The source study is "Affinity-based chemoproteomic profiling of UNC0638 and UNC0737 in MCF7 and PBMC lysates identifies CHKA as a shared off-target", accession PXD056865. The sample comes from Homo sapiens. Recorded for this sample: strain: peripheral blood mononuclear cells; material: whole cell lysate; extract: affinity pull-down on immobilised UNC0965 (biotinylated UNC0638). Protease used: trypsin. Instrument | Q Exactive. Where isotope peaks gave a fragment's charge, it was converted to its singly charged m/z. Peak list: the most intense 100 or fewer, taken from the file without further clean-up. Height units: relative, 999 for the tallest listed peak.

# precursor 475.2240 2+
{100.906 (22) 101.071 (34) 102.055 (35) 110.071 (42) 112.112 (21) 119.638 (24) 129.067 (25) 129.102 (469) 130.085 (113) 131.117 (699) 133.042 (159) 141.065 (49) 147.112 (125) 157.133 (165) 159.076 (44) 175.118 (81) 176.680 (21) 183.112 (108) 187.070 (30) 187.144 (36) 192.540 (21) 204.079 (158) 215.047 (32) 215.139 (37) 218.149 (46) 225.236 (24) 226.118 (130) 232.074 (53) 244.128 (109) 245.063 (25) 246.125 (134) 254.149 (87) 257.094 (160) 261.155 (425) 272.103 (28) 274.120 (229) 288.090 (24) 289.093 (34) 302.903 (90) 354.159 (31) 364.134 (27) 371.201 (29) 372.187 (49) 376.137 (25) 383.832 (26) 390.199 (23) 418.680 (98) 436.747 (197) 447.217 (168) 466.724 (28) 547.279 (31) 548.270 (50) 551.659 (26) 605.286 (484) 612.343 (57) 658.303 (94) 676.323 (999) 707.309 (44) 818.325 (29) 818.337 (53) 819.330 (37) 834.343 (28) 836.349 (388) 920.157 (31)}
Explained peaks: 147.11 is y1, 261.16 is y2, 390.20 is y3, 447.22 is y4, 548.27 is y5, 605.29 is y6, 676.32 is y7, 836.35 is y8, 418.68 is y8^2, 274.12 is b2, 129.10 is y1-18, 130.09 is y1-17, 244.13 is y2-17, 372.19 is y3-18, 818.34 is y8-18, 819.33 is y8-17, 246.13 is a2, 101.07 is int AG-28, 129.07 is int AG, 141.07 is int GT-18, 159.08 is int GT, 187.07 is int GE, 204.08 is int C(cam)A-28, 232.07 is int C(cam)A, 289.09 is int C(cam)AG, 102.06 is imm. E, 133.04 is imm. C(cam)
Assignment: LC(cam)AGTGENK, 0.99
Modifications: carbamidomethylation on C2; Elemental formula: C37H64N12O15S; Precursor error: -0.0 ppm; Explained intensity: 64%; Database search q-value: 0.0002; Source protein: Lactotransferrin (LTF, P02788); Protein's organism: Homo sapiens; Residues the ladder does not order: none